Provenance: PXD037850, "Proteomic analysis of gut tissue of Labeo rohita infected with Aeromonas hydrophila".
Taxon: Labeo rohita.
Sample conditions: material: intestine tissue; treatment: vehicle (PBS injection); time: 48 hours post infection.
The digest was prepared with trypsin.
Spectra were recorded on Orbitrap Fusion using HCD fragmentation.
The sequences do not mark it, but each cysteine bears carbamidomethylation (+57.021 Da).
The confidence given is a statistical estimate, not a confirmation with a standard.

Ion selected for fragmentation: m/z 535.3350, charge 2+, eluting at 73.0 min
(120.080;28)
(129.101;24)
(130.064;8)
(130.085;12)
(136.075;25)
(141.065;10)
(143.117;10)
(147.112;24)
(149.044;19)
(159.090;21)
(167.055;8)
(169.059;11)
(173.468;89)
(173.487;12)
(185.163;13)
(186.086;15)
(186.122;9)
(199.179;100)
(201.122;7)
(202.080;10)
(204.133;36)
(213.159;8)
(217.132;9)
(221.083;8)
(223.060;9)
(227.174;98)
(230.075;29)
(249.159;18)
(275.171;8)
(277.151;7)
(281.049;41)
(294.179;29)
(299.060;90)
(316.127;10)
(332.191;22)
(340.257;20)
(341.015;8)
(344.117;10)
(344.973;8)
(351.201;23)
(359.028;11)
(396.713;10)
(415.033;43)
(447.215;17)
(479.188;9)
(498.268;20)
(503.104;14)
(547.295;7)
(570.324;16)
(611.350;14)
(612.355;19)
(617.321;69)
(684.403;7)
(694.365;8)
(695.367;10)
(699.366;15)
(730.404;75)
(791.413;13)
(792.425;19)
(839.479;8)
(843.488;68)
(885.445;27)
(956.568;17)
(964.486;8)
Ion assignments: a2 199.179 | b2 227.174 | y8 730.404 | y7 617.321 | y9 843.488 | y2 204.133 | y1 147.112 | y1-H2O 129.101 | y4 332.191 | b3 340.257 | y5 447.215 | y10 956.568 | GAG internal 186.086 | y1-NH3 130.085 | y2-H2O 186.122 | y3 275.171
Possible sequences: {"ILILGLDGAGK": 0.95}
Modified residues: none; Neutral mass: 1068.655 Da